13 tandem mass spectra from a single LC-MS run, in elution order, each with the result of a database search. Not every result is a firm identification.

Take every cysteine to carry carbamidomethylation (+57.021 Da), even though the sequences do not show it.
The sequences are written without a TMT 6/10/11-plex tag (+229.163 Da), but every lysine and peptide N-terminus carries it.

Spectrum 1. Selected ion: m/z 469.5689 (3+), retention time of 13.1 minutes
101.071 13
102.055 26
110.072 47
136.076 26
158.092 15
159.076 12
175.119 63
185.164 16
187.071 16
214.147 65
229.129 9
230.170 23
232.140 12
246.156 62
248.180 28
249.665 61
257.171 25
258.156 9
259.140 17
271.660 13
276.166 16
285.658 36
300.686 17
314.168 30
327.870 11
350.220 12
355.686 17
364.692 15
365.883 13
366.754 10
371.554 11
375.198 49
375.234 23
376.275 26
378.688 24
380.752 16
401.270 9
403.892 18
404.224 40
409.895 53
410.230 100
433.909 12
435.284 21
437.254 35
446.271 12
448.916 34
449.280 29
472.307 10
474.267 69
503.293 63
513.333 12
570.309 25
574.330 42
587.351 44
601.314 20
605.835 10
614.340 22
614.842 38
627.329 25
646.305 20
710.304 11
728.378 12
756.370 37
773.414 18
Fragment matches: 101.071 immonium Q; 102.055 immonium E; 158.092 y(1)-NH3; 175.119 y(1); 230.170 cleaved tag; 232.140 y(2); 601.314 b(4)
ID: AGNEVTMQDGR
P(correct): 0.90

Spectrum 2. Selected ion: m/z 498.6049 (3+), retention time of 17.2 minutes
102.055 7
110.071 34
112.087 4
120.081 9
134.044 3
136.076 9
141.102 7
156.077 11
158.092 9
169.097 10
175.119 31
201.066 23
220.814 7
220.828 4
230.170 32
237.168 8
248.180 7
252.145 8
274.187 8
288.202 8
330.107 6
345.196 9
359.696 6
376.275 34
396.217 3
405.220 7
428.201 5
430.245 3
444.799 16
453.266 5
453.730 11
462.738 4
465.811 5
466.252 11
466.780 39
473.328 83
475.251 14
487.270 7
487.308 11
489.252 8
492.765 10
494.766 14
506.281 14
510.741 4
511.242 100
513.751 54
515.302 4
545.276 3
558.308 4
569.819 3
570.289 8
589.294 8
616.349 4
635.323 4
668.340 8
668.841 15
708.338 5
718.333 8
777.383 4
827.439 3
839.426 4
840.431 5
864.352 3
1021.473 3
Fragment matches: 102.055 immonium E; 112.087 immonium R-NH3; 120.081 immonium F; 230.170 cleaved tag; 237.168 y(2)++; 376.275 y(1); 396.217 b(4)++; 430.245 y(5)++; 453.730 b(5)++; 473.328 y(2); 494.766 y(6)++; 506.281 b(2); 511.242 b(6)++; 635.323 b(3); 1021.473 b(6)
ID: FEERDDPK
P(correct): 0.99

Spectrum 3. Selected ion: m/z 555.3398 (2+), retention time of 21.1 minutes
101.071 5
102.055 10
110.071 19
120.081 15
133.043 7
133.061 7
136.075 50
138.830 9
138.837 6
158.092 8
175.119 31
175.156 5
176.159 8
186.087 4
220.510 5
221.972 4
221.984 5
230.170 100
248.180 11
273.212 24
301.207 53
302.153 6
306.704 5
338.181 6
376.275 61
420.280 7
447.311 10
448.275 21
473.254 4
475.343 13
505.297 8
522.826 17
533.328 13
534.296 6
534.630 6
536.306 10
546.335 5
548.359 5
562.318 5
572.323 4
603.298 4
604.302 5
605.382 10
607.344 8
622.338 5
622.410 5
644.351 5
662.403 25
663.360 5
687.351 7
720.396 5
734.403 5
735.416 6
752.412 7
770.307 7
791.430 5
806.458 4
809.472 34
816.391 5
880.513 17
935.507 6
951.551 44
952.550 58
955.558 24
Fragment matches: 120.081 immonium F; 230.170 cleaved tag; 273.212 a(1); 301.207 b(1); 376.275 y(1); 420.280 a(2); 447.311 y(2); 448.275 b(2); 505.297 b(3); 546.335 precursor-H2O++; 548.359 y(3); 562.318 b(4); 605.382 y(4); 662.403 y(5); 663.360 b(5); 734.403 b(6); 809.472 y(6)
ID: AFGGTAK
P(correct): 0.99

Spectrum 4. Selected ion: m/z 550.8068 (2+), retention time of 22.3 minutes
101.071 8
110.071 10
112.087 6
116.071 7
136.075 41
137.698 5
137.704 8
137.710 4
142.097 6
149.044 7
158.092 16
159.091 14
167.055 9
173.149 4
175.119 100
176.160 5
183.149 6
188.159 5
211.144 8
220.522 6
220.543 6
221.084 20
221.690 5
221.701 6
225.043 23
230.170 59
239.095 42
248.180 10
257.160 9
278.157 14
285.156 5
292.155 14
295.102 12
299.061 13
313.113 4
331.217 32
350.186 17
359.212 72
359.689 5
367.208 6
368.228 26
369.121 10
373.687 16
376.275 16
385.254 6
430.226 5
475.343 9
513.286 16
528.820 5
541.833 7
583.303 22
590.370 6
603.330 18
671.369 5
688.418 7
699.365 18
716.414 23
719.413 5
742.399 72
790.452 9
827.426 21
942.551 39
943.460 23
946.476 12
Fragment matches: 101.071 immonium Q; 112.087 immonium R-NH3; 158.092 y(1)-NH3; 159.091 immonium W; 175.119 y(1); 230.170 cleaved tag; 257.160 y(2)-NH3; 331.217 a(1); 359.212 b(1); 513.286 b(3); 671.369 a(4); 699.365 b(4); 742.399 y(6); 827.426 b(5)
ID: EPGWQVR
P(correct): 0.95

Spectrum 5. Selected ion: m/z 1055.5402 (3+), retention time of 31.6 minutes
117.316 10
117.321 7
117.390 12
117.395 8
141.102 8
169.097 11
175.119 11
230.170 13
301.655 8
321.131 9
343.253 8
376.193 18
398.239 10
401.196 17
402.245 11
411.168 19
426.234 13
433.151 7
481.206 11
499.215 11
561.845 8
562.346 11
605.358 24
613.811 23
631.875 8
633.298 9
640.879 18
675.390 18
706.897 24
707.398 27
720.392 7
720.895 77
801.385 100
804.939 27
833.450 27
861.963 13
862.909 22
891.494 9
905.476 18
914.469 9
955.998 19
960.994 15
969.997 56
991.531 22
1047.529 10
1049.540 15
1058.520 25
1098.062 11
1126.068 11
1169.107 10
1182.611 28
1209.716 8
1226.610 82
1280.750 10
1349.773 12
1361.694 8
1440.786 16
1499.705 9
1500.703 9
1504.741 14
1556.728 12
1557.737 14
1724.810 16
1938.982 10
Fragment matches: 141.102 int(PA-CO); 169.097 int(PA); 175.119 y(1); 230.170 cleaved tag; 343.253 b(1); 376.193 y(3); 401.196 y(7)++; 426.234 int(PASGL); 499.215 int(PAGGSE); 561.845 b(9)++; 605.358 b(10)++; 613.811 y(12)++; 631.875 b(11)-H2O++; 633.298 y(5); 640.879 b(11)++; 720.895 b(12)++; 801.385 y(7); 804.939 b(14)++; 833.450 b(15)++; 861.963 b(16)++; 862.909 y(18)++; 905.476 b(17)++; 914.469 y(8); 960.994 b(18)-H2O++; 969.997 b(18)++; 1049.540 precursor-H2O+++; 1058.520 y(10); 1126.068 b(22)++; 1182.611 b(23)++; 1209.716 b(10); 1226.610 y(12); 1280.750 b(11); 1440.786 b(12); 1499.705 y(15); 1500.703 y(15) isotope; 1556.728 y(16); 1557.737 y(16) isotope; 1724.810 y(18); 1938.982 b(18)
ID: LGRPEGLAVSACPAGGSEPASGLPAQESNR
P(correct): 0.99

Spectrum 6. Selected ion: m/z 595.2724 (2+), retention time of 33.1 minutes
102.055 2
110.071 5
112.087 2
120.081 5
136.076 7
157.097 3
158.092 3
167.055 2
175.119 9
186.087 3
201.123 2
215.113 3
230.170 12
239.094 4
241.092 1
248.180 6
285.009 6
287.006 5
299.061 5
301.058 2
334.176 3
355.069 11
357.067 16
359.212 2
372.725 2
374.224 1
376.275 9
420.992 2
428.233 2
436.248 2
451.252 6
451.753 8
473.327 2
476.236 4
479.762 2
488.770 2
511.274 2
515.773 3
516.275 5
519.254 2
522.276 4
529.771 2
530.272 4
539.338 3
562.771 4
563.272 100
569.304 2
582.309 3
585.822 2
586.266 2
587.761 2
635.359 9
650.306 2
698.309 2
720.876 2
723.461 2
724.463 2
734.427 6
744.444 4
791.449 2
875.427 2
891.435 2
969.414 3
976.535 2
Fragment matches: 112.087 immonium R-NH3; 120.081 immonium F; 158.092 y(1)-NH3; 175.119 y(1); 215.113 y(2)-NH3; 230.170 cleaved tag; 476.236 b(2); 563.272 precursor-CH4SO++; 586.266 precursor-H2O++; 650.306 y(6)-CH4SO
ID: MDM(ox)FGMGR
P(correct): 0.50
Alternative assignments: M(ox)DMFGMGR (0.20); MDMFGM(ox)GR (0.20)

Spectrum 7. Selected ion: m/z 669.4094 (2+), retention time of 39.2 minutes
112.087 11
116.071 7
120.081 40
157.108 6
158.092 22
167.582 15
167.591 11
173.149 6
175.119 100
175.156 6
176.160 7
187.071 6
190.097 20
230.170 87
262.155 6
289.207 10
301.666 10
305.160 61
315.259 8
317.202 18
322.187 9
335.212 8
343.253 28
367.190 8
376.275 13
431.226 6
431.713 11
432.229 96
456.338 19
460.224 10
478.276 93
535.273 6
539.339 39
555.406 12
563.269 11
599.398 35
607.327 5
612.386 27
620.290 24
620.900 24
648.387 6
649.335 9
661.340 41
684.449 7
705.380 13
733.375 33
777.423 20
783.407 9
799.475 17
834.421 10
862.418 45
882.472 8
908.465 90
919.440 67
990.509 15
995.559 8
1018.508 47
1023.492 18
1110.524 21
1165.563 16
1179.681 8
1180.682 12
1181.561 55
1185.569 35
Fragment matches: 230.170 cleaved tag; 315.259 a(1); 343.253 b(1); 376.275 y(1); 456.338 b(2); 539.339 y(2); 555.406 b(3); 684.449 b(4); 783.407 y(4); 799.475 b(5); 882.472 y(5); 995.559 y(6)
ID: LLVEDYK
P(correct): 0.90
Apparently also in the isolation window: SDMGLEGVFR (2+), giving 175.119 y(1); 322.187 y(2); 432.229 b(2); 478.276 y(4); 563.269 b(3); 620.290 b(4); 733.375 b(5); 777.423 y(7); 862.418 b(6); 908.465 y(8); 919.440 b(7); 1018.508 b(8); 1023.492 y(9)

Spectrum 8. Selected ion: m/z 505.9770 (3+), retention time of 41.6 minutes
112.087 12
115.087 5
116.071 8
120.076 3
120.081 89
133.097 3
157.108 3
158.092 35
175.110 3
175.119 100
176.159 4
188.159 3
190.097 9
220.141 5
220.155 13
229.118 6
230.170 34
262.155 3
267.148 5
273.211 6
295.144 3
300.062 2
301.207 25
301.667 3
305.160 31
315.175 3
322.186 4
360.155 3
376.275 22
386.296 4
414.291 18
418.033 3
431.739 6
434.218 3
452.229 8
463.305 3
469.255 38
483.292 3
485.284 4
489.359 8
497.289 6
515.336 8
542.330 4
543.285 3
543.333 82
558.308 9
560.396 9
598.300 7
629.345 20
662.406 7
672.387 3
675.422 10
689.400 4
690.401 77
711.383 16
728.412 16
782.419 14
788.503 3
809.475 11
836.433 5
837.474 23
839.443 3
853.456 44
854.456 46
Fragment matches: 230.170 cleaved tag; 376.275 y(1); 489.359 y(2); 558.308 b(3); 560.396 y(3); 629.345 b(4); 675.422 y(4); 711.383 b(5)-NH3; 728.412 b(5); 788.503 y(5)
ID: VNDAVIDAIK
P(correct): 0.90

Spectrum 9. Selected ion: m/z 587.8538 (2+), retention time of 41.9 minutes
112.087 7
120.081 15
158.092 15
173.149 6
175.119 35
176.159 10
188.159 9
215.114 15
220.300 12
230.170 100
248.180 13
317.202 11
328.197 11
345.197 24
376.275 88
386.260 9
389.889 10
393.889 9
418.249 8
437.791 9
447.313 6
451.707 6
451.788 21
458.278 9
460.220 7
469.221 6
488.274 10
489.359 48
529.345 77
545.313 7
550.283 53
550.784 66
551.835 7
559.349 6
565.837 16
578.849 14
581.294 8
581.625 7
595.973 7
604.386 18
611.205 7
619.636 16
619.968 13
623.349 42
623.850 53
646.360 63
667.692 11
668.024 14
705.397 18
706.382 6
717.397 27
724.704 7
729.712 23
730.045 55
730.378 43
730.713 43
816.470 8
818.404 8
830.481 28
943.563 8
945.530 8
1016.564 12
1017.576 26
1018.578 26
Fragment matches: 112.087 immonium R-NH3; 158.092 y(1)-NH3; 175.119 y(1); 215.114 y(2)-NH3; 230.170 cleaved tag; 317.202 b(1); 328.197 y(3)-NH3; 418.249 b(2); 529.345 y(5); 578.849 precursor-H2O++; 646.360 b(4); 717.397 b(5); 830.481 b(6); 943.563 b(7)
ID: STLDALLGR
P(correct): 0.99

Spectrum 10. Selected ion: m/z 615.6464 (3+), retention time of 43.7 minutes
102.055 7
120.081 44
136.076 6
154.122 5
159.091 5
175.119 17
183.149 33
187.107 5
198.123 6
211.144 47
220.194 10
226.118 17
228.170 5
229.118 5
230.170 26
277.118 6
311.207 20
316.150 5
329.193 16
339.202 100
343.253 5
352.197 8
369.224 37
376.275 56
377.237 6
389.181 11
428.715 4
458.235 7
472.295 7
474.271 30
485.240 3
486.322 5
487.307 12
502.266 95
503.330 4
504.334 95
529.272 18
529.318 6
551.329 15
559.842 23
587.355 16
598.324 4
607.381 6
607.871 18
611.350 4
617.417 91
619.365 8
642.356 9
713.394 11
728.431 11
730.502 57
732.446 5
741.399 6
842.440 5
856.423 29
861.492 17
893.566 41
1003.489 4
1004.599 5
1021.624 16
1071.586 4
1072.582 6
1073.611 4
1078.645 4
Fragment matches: 102.055 immonium E; 120.081 immonium F; 175.119 y(1); 230.170 cleaved tag; 329.193 y(3); 343.253 b(1); 458.235 y(4); 472.295 b(2); 529.272 y(5); 529.318 b(3); 642.356 y(6); 713.394 y(7); 741.399 b(5); 842.440 y(8); 856.423 b(6); 1003.489 b(7)
ID: LEGPDDFEALAEGPR
P(correct): 0.99
Apparently also in the isolation window: FLELEPPR (2+), giving 369.224 y(3); 611.350 y(5); 619.365 b(3); 732.446 b(4); 861.492 b(5)

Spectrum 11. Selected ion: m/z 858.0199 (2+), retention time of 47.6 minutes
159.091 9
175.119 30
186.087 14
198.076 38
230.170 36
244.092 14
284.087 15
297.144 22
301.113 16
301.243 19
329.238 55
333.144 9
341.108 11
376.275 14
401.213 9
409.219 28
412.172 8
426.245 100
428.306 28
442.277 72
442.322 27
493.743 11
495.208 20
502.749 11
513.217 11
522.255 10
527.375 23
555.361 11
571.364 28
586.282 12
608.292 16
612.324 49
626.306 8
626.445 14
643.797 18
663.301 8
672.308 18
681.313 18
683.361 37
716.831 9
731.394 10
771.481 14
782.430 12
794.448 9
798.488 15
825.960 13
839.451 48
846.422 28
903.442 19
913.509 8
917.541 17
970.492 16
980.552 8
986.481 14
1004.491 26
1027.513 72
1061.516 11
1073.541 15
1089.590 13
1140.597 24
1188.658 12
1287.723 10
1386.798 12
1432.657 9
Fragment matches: 175.119 y(1); 230.170 cleaved tag; 301.243 a(1); 329.238 b(1); 428.306 b(2); 527.375 b(3); 626.445 b(4); 798.488 b(6); 917.541 y(9); 1089.590 y(11); 1188.658 y(12); 1287.723 y(13); 1386.798 y(14)
ID: VVVVGDSSITGLAIR
P(correct): 0.90
Apparently also in the isolation window: VIECDGTGQDGALGMGVAWPGPR (3+), giving 426.245 y(4); 442.322 b(2); 571.364 b(3); 612.324 y(5); 683.361 y(6); 731.394 b(4); 782.430 y(7); 839.451 y(8); 846.422 b(5); 903.442 b(6); 970.492 y(9); 1004.491 b(7); 1027.513 y(10); 1061.516 b(8); 1140.597 y(11); 1432.657 b(12)

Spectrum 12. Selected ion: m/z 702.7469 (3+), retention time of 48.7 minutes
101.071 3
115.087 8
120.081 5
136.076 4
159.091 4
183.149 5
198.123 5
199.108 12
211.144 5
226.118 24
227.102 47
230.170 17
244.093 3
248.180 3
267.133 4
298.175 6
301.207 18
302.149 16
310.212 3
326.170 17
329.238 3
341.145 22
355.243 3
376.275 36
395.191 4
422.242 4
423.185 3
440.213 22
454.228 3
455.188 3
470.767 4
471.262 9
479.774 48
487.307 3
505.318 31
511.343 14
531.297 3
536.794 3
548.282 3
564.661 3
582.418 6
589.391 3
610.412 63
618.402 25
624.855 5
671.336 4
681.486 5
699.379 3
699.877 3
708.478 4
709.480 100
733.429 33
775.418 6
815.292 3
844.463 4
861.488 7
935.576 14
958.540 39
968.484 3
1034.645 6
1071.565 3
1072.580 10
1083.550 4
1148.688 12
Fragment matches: 101.071 immonium Q; 183.149 int(PL-CO); 198.123 int(PQ-CO); 199.108 int(PE-CO); 211.144 int(PL); 226.118 int(PQ); 227.102 int(PE); 230.170 cleaved tag; 244.093 int(QD); 301.207 b(1); 310.212 int(PLV); 326.170 int(VPE); 341.145 int(PQD); 376.275 y(1); 422.242 y(5)-H2O++; 440.213 int(PEVN); 454.228 int(PQDL); 455.188 int(NPQD); 470.767 y(6)-H2O++; 471.262 y(6)-NH3++; 479.774 y(6)++; 487.307 y(2)-H2O; 505.318 y(2); 511.343 b(3); 536.794 y(7)++; 582.418 a(4); 610.412 b(4); 618.402 y(3); 681.486 a(5); 699.379 y(10)++; 699.877 y(10)++ isotope; 709.480 b(5); 733.429 y(4); 844.463 y(5)-NH3; 861.488 y(5); 935.576 b(7); 958.540 y(6); 1034.645 b(8); 1072.580 y(7); 1148.688 b(9)
ID: APLVVPEVNPQDLEK
P(correct): 0.99

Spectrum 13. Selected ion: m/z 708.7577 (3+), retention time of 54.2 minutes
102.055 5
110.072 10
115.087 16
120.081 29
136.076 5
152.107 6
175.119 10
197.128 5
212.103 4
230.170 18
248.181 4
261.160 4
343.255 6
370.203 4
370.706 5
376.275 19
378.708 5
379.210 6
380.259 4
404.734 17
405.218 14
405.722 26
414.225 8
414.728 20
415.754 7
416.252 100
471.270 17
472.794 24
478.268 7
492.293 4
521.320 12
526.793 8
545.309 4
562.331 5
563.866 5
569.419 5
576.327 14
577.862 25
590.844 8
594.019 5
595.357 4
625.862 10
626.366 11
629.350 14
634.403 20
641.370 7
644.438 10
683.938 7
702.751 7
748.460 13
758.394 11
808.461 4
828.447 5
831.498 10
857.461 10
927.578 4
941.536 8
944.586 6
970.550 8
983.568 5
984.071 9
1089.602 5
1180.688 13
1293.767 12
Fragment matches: 102.055 immonium E; 110.072 immonium H; 120.081 immonium F; 175.119 y(1); 230.170 cleaved tag; 261.160 int(FL); 416.252 b(3)++; 472.794 b(4)++; 492.293 y(4); 521.320 b(5)++; 577.862 b(6)++; 590.844 y(10)++; 629.350 y(5); 634.403 b(7)++; 683.938 b(8)++; 702.751 precursor-H2O+++; 748.460 b(9)++; 758.394 y(6); 831.498 b(3); 857.461 y(7); 944.586 b(4); 970.550 y(8); 1180.688 y(10); 1293.767 y(11)
ID: KEDLPLLVEHFLGR
P(correct): 0.99

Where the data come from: Sample: Oceanidesulfovibrio marinus. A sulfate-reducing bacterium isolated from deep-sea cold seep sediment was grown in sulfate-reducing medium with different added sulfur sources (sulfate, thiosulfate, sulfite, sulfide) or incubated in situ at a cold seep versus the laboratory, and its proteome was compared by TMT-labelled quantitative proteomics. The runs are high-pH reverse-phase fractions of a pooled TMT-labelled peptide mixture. Sample conditions: run type: fraction series; strain: CS1; material: cells. Proteins were proteolysed with trypsin. Mass spectrometer: Q Exactive Plus. Fragmentation method: HCD.